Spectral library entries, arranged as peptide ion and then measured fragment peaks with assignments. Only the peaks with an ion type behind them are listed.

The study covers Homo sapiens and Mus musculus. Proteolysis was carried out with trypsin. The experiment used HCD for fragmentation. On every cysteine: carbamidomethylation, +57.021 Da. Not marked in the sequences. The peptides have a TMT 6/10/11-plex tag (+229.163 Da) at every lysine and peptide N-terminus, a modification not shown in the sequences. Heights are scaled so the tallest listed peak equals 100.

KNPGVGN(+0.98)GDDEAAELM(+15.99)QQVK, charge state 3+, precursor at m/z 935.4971
230.170	100	tag ion
351.239	9	b2 2+
376.275	88	y1
428.276	22	b4 2+
475.344	40	y2
477.809	21	b5 2+
563.836	38	b7 2+
586.375	9	y3-NH3
587.423	18	b1
603.401	24	y3
649.860	16	b9 2+
650.359	18	b9 2+ M+1
701.469	39	b2
707.373	47	b10 2+
731.462	19	y4
762.886	8	b11-H2O 2+
763.375	8	b11-NH3 2+
771.891	33	b11 2+
798.900	11	b12-NH3 2+
807.409	31	b12 2+
814.502	23	y5-CH4SO
842.933	16	b13 2+
843.430	19	b13 2+ M+1
855.552	12	b4
907.457	16	b14 2+
1127.661	13	y8-CH4SO
1614.814	9	y13-CH4SO
Chance of being right: 0.98